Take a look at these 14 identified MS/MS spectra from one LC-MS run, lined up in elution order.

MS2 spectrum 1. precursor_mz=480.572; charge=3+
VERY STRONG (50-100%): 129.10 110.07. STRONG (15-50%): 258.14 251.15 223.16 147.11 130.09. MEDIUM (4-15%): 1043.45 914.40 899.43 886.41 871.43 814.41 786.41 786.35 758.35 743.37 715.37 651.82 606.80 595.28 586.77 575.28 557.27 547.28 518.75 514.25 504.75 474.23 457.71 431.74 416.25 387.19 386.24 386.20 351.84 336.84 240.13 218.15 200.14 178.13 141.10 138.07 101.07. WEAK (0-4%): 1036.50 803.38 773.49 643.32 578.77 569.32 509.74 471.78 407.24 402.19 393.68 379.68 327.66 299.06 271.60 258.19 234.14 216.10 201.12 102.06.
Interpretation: HLSSSSRGSHQEK
Conf.: 0.90
Formula: C57H94N22O22; Organism: Mus musculus; Neutral mass: 1438.694 Da; Order taken from the database: S3-S9, Q11-E12
Interpreted peaks: 101.07 imm(Q), 102.06 imm(E), 110.07 imm(H), 129.10 y1-H2O, 130.09 y1-NH3, 147.11 y1, 201.12 internal-LS, 223.16 a2, 251.15 b2, 258.14 y2-H2O, 386.20 y3-H2O, 387.19 y3-NH3, 509.74 b10-H2O 2+, 518.75 b10 2+, 586.77 y11-NH3 2+, 595.28 y11 2+, 651.82 y12 2+, 871.43 a9, 899.43 b9, 1036.50 b10

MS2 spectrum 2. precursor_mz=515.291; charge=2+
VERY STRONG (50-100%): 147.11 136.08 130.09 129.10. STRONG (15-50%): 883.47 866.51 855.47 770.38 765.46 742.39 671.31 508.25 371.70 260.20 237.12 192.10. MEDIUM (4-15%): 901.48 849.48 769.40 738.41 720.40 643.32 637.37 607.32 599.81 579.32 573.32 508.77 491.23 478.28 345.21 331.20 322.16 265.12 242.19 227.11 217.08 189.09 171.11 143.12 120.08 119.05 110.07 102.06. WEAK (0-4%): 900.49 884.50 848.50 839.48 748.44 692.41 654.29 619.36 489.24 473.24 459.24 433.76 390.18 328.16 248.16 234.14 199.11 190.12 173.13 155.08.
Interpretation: YTSRYVLK
Conf.: 0.99
Formula: C48H76N12O13; Organism: Mus musculus; Neutral mass: 1028.567 Da; Order taken from the database: S3-R4
Interpreted peaks: 129.10 y1-H2O, 130.09 y1-NH3, 136.08 imm(Y), 147.11 y1, 189.09 internal-TS, 237.12 a2, 242.19 y2-H2O, 260.20 y2, 265.12 b2, 433.76 y7 2+, 491.23 b4-NH3, 508.25 b4, 643.32 a5, 654.29 b5-NH3, 671.31 b5, 742.39 a6, 748.44 y6-NH3, 765.46 y6, 770.38 b6, 848.50 y7-H2O, 849.48 y7-NH3, 855.47 a7, 866.51 y7, 883.47 b7

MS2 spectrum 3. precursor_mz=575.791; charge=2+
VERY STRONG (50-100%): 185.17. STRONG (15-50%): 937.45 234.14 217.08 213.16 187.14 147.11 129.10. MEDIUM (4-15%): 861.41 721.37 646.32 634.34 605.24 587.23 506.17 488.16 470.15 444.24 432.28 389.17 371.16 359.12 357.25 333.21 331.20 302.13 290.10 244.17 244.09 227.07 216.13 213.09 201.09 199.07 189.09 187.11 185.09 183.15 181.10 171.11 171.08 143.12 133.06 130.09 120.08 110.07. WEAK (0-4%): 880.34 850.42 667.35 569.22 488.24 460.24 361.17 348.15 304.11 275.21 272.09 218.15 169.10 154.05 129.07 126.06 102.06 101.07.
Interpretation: DQDAFEAVKK
Conf.: 0.90
Formula: C50H79N13O18; Organism: Mus musculus; Neutral mass: 1149.567 Da; Order taken from the database: D1-Q2, A4-V8
Interpreted peaks: 101.07 imm(Q), 102.06 imm(E), 120.08 imm(F), 129.10 y1-H2O, 130.09 y1-NH3, 147.11 y1, 227.07 b2-NH3, 244.09 b2, 275.21 y2, 357.25 y3-NH3, 359.12 b3
Likely also present: LVSESSDVVSK/2 at m/z 575.30, with 213.16 b2, 234.14 y2, 333.21 y3, 432.28 y4, 634.34 y6, 721.37 y7, 850.42 y8, 937.45 y9

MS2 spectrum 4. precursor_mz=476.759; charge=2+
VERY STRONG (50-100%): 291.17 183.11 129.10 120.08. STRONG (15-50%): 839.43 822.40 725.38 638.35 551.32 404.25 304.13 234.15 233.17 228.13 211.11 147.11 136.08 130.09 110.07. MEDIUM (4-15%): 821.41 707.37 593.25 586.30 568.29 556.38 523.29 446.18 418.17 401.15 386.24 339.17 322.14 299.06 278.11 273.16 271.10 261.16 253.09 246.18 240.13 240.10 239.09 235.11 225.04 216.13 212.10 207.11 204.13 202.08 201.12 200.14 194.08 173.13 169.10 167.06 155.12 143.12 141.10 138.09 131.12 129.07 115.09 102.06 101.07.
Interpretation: LNSSFIGSK
Conf.: 0.99
Formula: C42H69N11O14; Organism: Mus musculus; Neutral mass: 951.503 Da; Order taken from the database: none
Interpreted peaks: 120.08 imm(F), 129.10 y1-H2O, 130.09 y1-NH3, 147.11 y1, 200.14 a2, 202.08 internal-NS, 207.11 internal-SF-CO, 211.11 b2-NH3, 216.13 y2-H2O, 228.13 b2, 233.17 internal-FI-CO, 234.15 y2, 235.11 internal-SF, 261.16 internal-FI, 273.16 y3-H2O, 291.17 y3, 304.13 internal-SSF-H2O, 322.14 internal-SSF, 386.24 y4-H2O, 404.25 y4, 551.32 y5, 638.35 y6, 707.37 y7-H2O, 725.38 y7, 821.41 y8-H2O, 822.40 y8-NH3, 839.43 y8

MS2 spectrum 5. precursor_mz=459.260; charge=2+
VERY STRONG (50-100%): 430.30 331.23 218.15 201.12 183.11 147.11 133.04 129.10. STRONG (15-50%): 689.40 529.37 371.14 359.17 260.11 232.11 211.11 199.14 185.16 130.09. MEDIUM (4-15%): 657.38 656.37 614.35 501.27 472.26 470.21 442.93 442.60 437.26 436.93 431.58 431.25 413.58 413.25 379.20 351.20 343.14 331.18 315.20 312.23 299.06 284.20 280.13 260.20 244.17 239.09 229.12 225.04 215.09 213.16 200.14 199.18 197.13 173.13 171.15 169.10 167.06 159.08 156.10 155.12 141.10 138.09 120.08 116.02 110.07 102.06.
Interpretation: EVC[Carbamidomethyl]VVLAK
Conf.: 0.99
Formula: C40H72N10O12S; Organism: Mus musculus; Neutral mass: 916.505 Da; Order taken from the database: E1-V2
Interpreted peaks: 102.06 a1, 129.10 y1-H2O, 130.09 y1-NH3, 133.04 imm(C(cam)), 147.11 y1, 171.15 internal-VV-CO, 185.16 internal-VL-CO, 199.14 internal-VV, 200.14 y2-H2O, 201.12 a2, 211.11 b2-H2O, 213.16 internal-VL, 218.15 y2, 229.12 b2, 232.11 internal-VC[Carbamidomethyl]-CO, 260.11 internal-VC[Carbamidomethyl], 284.20 internal-VLA, 312.23 internal-VVL, 331.23 y3, 359.17 internal-VC[Carbamidomethyl]V, 371.14 b3-H2O, 430.30 y4, 470.21 b4-H2O, 472.26 internal-C[Carbamidomethyl]VVL, 529.37 y5, 689.40 y6

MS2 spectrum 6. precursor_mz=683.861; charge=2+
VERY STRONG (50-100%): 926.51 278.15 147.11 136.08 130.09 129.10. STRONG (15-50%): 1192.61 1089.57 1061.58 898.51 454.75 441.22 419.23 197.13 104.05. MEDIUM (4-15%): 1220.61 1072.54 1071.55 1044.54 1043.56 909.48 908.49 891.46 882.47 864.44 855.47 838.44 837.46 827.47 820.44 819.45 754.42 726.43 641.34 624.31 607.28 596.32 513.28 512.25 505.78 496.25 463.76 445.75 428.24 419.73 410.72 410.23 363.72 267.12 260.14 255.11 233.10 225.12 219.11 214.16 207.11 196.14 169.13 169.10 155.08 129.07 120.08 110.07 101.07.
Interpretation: QIDRQLTAYMK
Conf.: 0.99
Formula: C59H99N17O18S; Organism: Mus musculus; Neutral mass: 1365.707 Da; Order taken from the database: Q1-D3
Interpreted peaks: 101.07 a1, 104.05 imm(M), 129.10 y1-H2O, 130.09 y1-NH3, 136.08 imm(Y), 147.11 y1, 214.16 a2, 225.12 b2-NH3, 260.14 y2-H2O, 278.15 y2, 419.23 b7-H2O 2+, 419.73 b7-NH3 2+, 428.24 b7 2+, 441.22 y3, 454.75 b8-H2O 2+, 463.76 b8 2+, 496.25 b4-NH3, 505.78 y8 2+, 512.25 y4, 513.28 b4, 624.31 b5-NH3, 641.34 b5, 726.43 a6, 754.42 b6, 827.47 a7, 837.46 b7-H2O, 838.44 b7-NH3, 855.47 b7, 898.51 a8, 908.49 b8-H2O, 909.48 b8-NH3, 926.51 b8, 1061.58 a9, 1071.55 b9-H2O, 1072.54 b9-NH3, 1089.57 b9, 1192.61 a10, 1220.61 b10

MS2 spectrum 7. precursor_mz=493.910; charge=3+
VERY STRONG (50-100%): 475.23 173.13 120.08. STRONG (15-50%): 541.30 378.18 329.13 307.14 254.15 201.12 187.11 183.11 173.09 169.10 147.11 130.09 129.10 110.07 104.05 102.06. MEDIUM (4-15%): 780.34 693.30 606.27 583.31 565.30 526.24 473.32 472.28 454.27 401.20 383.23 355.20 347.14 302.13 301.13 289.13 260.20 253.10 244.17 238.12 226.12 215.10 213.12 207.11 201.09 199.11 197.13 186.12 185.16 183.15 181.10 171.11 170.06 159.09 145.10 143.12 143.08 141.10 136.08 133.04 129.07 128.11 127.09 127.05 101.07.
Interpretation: SIVTAEVSSMPAC[Carbamidomethyl]K
Conf.: 0.99
Formula: C61H106N16O22S2; Organism: Mus musculus; Neutral mass: 1478.708 Da; Order taken from the database: S1-I2, V3-A5, E6-V7
Interpreted peaks: 102.06 imm(E), 104.05 imm(M), 129.10 y1-H2O, 130.09 y1-NH3, 133.04 imm(C(cam)), 141.10 internal-PA-CO, 145.10 internal-TA-CO, 147.11 y1, 169.10 internal-PA, 173.09 internal-TA, 173.13 a2, 183.11 b2-H2O, 187.11 internal-VS, 201.09 internal-AE, 201.12 b2, 238.12 y4 2+, 289.13 y2-H2O, 302.13 internal-TAE, 307.14 y2, 329.13 internal-PAC[Carbamidomethyl], 378.18 y3, 383.23 b4-H2O, 401.20 internal-VTAE, 454.27 b5-H2O, 472.28 b5, 475.23 y4, 583.31 b6-H2O, 606.27 y5, 693.30 y6, 780.34 y7

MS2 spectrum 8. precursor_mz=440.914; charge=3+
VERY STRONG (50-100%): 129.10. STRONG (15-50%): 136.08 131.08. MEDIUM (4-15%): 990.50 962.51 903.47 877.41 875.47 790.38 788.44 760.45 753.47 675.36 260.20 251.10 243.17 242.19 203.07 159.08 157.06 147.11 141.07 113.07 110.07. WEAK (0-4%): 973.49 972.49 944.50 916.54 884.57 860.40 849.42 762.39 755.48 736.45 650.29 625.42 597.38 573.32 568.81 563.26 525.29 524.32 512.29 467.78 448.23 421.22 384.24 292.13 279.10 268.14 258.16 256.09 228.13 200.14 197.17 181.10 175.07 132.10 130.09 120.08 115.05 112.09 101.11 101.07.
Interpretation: ASDYQRLNLKL
Conf.: 0.99
Formula: C58H97N17O18; Neutral mass: 1319.720 Da; Order taken from the database: A1-S2, Q5-L9
Interpreted peaks: 101.07 imm(Q), 101.11 imm(K), 112.09 imm(R-NH3), 131.08 a2, 132.10 y1, 136.08 imm(Y), 141.07 b2-H2O, 159.08 b2, 242.19 y2-H2O, 243.17 y2-NH3, 256.09 b3-H2O, 260.20 y2, 384.24 internal-RLN, 448.23 internal-YQR, 512.29 internal-QRLN, 524.32 y8 2+, 563.26 internal-DYQR, 573.32 y9-NH3 2+, 884.57 y7

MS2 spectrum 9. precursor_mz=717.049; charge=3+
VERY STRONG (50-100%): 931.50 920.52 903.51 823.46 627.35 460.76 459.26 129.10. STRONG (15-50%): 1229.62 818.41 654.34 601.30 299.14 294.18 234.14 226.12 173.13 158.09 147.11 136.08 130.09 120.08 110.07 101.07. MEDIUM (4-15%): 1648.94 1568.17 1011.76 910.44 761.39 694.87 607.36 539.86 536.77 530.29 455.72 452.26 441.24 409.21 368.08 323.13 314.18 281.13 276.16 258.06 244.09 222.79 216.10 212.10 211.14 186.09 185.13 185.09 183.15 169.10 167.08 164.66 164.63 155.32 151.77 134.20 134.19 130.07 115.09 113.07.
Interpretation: AFRSLGEGLPSNPPVPAPQSK
Conf.: 0.99
Formula: C96H153N27O29; Organism: Mus musculus; Neutral mass: 2148.125 Da; Order taken from the database: A1-E7, P10-N12, P14-V15, P18-Q19
Interpreted peaks: 101.07 imm(Q), 120.08 imm(F), 129.10 y1-H2O, 130.09 y1-NH3, 147.11 y1, 167.08 internal-PS-H2O, 169.10 internal-PA, 183.15 internal-LP-CO, 185.09 internal-PS, 211.14 internal-LP, 212.10 internal-NP, 216.10 internal-QS, 226.12 internal-PQ, 234.14 y2, 244.09 internal-GEG, 281.13 internal-PSN-H2O, 294.18 internal-PPV, 299.14 internal-PSN, 314.18 y6 2+, 441.24 y4-H2O, 459.26 y4, 460.76 y9 2+, 530.29 y5, 627.35 y6, 761.39 b7, 818.41 b8, 823.46 y8, 903.51 a9, 920.52 y9, 931.50 b9, 1229.62 b12

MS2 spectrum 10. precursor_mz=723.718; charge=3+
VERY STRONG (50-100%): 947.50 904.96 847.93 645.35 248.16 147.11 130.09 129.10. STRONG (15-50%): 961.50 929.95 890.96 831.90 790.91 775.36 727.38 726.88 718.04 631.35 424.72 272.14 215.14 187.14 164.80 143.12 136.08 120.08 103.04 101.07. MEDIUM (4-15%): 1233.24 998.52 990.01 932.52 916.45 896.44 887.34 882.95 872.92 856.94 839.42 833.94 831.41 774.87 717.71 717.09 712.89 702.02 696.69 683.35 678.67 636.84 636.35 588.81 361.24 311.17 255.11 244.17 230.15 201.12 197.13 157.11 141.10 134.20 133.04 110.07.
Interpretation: RDAYVSRLNTIYQNNLTK
Conf.: 0.99
Formula: C94H153N29O30; Organism: Mus musculus; Neutral mass: 2168.132 Da; Order taken from the database: R1-D2, A3-R7, L8-T10
Interpreted peaks: 101.07 imm(Q), 129.10 y1-H2O, 130.09 y1-NH3, 136.08 imm(Y), 147.11 y1, 187.14 internal-TI-CO, 197.13 internal-TI-H2O, 215.14 internal-TI, 230.15 y2-H2O, 248.16 y2, 255.11 b2-NH3, 272.14 b2, 361.24 y3, 424.72 b7 2+, 588.81 b10 2+, 636.35 b11-H2O 2+, 636.84 b11-NH3 2+, 645.35 b11 2+, 717.71 parent-H2O 3+, 718.04 parent-NH3 3+, 726.88 b12 2+, 727.38 b12 2+ 13C, 790.91 b13 2+, 831.41 b7-NH3, 839.42 b14-NH3 2+, 847.93 b14 2+, 896.44 b15-NH3 2+, 904.96 b15 2+, 961.50 b16 2+

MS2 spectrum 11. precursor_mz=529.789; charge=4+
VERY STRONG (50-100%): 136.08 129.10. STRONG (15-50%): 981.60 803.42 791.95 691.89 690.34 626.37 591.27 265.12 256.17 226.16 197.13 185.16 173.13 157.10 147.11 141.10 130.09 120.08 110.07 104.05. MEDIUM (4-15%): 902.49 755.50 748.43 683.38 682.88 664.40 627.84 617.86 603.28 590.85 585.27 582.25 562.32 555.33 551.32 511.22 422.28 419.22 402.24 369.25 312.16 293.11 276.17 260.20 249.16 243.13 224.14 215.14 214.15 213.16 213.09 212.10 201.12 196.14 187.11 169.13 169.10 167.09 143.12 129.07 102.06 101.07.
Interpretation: QLYESLMAAHVSRDRVIK
Conf.: 0.90
Formula: C92H154N28O27S; Organism: Mus musculus; Neutral mass: 2115.127 Da; Order taken from the database: Q1-E4, H10-V16
Interpreted peaks: 101.07 a1, 102.06 imm(E), 104.05 imm(M), 110.07 imm(H), 129.10 y1-H2O, 130.09 y1-NH3, 136.08 imm(Y), 147.11 y1, 214.15 a2, 224.14 b2-H2O, 260.20 y2, 555.33 y9 2+, 590.85 y10 2+, 603.28 b5-H2O, 617.86 y11-NH3 2+, 626.37 y11 2+, 682.88 y12-H2O 2+, 683.38 y12-NH3 2+, 691.89 y12 2+, 748.43 y13 2+, 791.95 y14 2+

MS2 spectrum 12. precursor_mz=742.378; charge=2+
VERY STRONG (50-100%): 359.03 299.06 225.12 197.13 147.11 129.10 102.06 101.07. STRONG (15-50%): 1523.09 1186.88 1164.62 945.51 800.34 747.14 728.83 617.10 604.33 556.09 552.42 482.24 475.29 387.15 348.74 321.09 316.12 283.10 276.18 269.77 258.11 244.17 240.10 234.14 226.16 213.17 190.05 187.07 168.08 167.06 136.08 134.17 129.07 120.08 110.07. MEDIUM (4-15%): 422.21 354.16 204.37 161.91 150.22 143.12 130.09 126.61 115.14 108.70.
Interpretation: [Gln->pyro-Glu]-QLEQGPMIEQLSK
Conf.: 0.99
Formula: C64H106N16O22S; Organism: Mus musculus; Neutral mass: 1482.741 Da; Order taken from the database: Q1-L2, Q4-G5, P6-I8, Q10-L11
Interpreted peaks: 101.07 imm(Q), 102.06 imm(E), 129.10 y1-H2O, 130.09 y1-NH3, 147.11 y1, 197.13 a2, 225.12 b2, 234.14 y2, 354.16 b3, 475.29 y4, 604.33 y5, 945.51 y8

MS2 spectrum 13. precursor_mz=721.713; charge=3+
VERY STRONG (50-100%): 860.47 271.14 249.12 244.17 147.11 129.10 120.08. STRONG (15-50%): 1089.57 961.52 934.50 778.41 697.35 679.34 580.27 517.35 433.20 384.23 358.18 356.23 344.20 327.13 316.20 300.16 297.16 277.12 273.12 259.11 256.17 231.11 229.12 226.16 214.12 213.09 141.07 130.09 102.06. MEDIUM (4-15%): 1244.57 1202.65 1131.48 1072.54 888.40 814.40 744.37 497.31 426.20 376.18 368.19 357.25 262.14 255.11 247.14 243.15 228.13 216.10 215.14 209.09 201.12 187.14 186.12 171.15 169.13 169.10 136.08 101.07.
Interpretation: EFVEAIGNTLQTPMDTRLK
Conf.: 0.90
Formula: C94H155N25O31S; Organism: Mus musculus; Neutral mass: 2162.117 Da; Order taken from the database: E1-F2, E4-T9, P13-D15, T16-L18
Interpreted peaks: 101.07 imm(Q), 102.06 a1, 120.08 imm(F), 129.10 y1-H2O, 130.09 y1-NH3, 147.11 y1, 249.12 a2, 255.11 internal-GNT-H2O, 259.11 b2-H2O, 273.12 internal-GNT, 277.12 b2, 300.16 internal-VEA, 358.18 b3-H2O, 376.18 b3, 517.35 y4, 860.47 y7, 961.52 y8, 1072.54 y9-NH3, 1089.57 y9, 1202.65 y10

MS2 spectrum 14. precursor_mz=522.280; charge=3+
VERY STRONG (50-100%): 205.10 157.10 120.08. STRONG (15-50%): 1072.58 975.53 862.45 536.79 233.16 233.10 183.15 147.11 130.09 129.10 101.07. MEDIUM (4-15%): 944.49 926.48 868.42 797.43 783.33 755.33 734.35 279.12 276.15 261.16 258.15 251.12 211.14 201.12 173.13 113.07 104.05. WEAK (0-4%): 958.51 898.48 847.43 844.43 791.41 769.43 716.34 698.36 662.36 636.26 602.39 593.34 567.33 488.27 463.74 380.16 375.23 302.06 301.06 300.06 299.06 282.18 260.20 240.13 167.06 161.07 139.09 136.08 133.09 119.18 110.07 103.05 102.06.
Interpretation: TMFLPLAERMVEK
Conf.: 0.99
Formula: C70H117N17O19S2; Organism: Mus musculus; Neutral mass: 1563.818 Da; Order taken from the database: T1-M2, R9-M10
Interpreted peaks: 102.06 imm(E), 104.05 imm(M), 120.08 imm(F), 129.10 y1-H2O, 130.09 y1-NH3, 147.11 y1, 183.15 internal-LP-CO, 205.10 a2, 211.14 internal-LP, 233.10 b2, 233.16 internal-FL-CO, 251.12 internal-MF-CO, 258.15 y2-H2O, 261.16 internal-FL, 276.15 y2, 279.12 internal-MF, 282.18 internal-PLA, 375.23 y3, 380.16 b3, 488.27 y8 2+, 536.79 y9 2+, 567.33 internal-PLAER, 593.34 y10 2+, 662.36 y5, 698.36 internal-PLAERM, 791.41 y6, 844.43 y7-H2O, 862.45 y7, 958.51 y8-NH3, 975.53 y8, 1072.58 y9

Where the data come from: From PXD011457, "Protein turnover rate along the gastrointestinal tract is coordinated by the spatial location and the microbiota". The sample was prepared from Mus musculus. Recorded for this sample: fraction: SAX fraction pH 11. Proteins were digested with trypsin. Dissociation method: HCD.